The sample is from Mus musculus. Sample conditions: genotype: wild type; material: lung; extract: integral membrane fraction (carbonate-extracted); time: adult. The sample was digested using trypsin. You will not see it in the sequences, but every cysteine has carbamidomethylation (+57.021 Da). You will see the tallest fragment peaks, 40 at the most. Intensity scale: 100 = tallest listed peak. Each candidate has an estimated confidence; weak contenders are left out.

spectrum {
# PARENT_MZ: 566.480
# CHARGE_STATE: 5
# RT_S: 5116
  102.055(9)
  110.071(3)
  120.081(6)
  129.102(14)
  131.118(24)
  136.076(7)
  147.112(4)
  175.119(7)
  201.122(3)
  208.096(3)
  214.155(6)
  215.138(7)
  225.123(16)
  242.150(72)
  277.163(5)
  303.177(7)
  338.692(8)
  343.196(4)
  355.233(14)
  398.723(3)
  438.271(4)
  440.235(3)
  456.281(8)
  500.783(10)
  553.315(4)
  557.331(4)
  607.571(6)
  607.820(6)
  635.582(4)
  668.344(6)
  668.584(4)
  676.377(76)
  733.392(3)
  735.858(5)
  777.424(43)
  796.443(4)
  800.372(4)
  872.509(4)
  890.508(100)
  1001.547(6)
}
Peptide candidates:
- (fo)-EDESIRPFKVETSDEEIKDLHQR (prob. 0.25)
- EDESIRPFK(fo)VETSDEEIKDLHQR (prob. 0.10)
- another sequence or form (prob. 0.65)
Labelled peaks for the leading candidate: 102.055 [immonium E]; 110.071 [immonium H]; 120.081 [immonium F]; 175.119 [y1]; 277.163 [y4++]; 303.177 [y2]; 398.723 [y6++]; 440.235 [y3]; 553.315 [y4]; 668.344 [y5]; 735.858 [y12++]; 796.443 [y6]; 800.372 [y13++]